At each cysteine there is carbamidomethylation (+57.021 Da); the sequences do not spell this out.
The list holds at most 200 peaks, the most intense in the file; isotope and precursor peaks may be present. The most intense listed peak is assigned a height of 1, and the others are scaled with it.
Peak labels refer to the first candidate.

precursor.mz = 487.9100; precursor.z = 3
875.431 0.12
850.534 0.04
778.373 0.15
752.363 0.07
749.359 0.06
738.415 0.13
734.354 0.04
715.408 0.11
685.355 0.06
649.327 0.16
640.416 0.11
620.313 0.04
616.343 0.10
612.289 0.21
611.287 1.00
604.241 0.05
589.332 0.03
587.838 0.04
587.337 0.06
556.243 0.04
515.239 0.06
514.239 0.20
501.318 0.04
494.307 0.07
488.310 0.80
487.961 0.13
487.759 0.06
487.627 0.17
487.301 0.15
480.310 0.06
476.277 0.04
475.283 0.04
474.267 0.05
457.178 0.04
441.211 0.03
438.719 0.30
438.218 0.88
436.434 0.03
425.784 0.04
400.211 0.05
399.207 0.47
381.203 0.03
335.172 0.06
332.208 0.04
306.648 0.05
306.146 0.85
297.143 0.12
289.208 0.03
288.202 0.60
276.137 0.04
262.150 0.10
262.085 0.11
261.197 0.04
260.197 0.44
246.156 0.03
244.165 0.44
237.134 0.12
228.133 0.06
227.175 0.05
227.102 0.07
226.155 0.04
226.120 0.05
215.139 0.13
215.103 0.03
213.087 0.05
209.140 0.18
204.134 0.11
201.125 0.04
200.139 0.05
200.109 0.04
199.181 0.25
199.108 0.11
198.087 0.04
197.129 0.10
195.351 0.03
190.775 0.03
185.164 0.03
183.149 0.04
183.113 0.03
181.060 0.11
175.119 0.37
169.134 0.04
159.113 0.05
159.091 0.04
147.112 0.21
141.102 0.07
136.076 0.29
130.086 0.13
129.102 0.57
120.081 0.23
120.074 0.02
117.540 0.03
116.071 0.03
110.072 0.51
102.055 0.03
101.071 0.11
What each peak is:
* 175.12 = y1
* 262.15 = y2
* 399.21 = y3
* 200.11 = y3++
* 514.24 = y4
* 611.29 = y5
* 306.15 = y5++
* 276.14 = b2
* 752.36 = b6
* 381.20 = y3-H2O
* 297.14 = y5-H2O++
* 649.33 = y11-NH3++
* 734.35 = b6-H2O
* 102.06 = E immonium
* 110.07 = H immonium
* 120.08 = F immonium
* 306.65 = y5++ M+1
* 400.21 = y3 M+1
* 515.24 = y4 M+1
* 612.29 = y5 M+1
Call: M(+15.99)KEFLSVPDHSR
Estimated confidence: 98%
Mods: oxidation on M1
Precursor mass error: -0.0 ppm
Intensity explained: 33%
Source protein: Enoyl-CoA delta isomerase 1, mitochondrial (TRIADDRAFT_31655, B3S9B8)
Measured neutral mass: 1460.708 Da
Residues the ladder does not order: M1-K2, E3-S6

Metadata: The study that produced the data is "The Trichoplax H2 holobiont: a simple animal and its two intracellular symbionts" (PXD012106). organism=Trichoplax sp. H2. Experimental condition: material: whole animals. The digesting enzyme was trypsin. MS2 spectra: HCD, acquired on Q Exactive.